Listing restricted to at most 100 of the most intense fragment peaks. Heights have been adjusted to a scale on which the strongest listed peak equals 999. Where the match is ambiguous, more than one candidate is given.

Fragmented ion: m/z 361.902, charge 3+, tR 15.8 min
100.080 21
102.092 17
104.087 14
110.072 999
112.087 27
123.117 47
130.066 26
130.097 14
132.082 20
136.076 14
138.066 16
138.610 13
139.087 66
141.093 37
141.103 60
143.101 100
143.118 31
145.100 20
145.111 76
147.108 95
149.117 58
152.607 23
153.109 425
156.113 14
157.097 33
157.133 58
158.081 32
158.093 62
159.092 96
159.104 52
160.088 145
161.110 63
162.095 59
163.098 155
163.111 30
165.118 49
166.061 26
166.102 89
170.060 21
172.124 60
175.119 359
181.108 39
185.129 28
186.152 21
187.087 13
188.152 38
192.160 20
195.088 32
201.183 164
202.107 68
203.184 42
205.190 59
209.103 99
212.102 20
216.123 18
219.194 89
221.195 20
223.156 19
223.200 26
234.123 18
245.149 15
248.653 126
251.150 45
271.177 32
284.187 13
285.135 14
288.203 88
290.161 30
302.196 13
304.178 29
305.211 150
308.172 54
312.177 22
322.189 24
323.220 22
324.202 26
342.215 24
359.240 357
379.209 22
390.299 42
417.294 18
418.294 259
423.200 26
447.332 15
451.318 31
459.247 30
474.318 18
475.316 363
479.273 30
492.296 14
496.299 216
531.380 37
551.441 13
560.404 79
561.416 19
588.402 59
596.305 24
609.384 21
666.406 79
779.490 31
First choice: (itraq8)-LGLHALR
Confidence: almost certain
Other possibilities: none
Formula: C42[13C]7H86N15[15N]O11; Theoretical neutral mass: 1082.6867 Da; Share of listed intensity explained: 54%; Backbone bonds with an ion: 6 of 6; From protein: ADP-ribosylation factor (A0A3Q1GR34); Species: Acanthochromis polyacanthus; Precursor neutral mass: 1082.684 Da; Order not shown by the fragments: none
Peak identities: immonium H 110.072; immonium R-NH3 112.087; int(AL-CO) 157.133; y1-NH3 158.093; y1 175.119; int(HA-CO) 181.108; int(AL) 185.129; int(HA) 209.103; int(LH-CO) 223.156; y4++ 248.653; int(LH) 251.150; y2-NH3 271.177; y2 288.203; cleaved tag 305.211; int(GLH) 308.172; int(LHA) 322.189; y3-NH3 342.215; y3 359.240; int(GLHA) 379.209; a1 390.299; b1 418.294; b2 475.316; y4-NH3 479.273; y4 496.299; a3 560.404; b3 588.402; y5 609.384; y6 666.406

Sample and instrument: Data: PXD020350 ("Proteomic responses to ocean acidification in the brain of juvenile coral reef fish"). In terms of species, the sample is from Acanthochromis polyacanthus. Recorded for this sample: material: whole brain; time: juvenile, 5 weeks old; extract: protein, tryptic peptides, SCX fractionated; mixed channels: control and elevated CO2 (short-term, long-term, inter-generational) for sensitive and tolerant parental phenotypes. Proteolytic enzyme: trypsin. Tandem mass spectra were obtained on Q Exactive HF.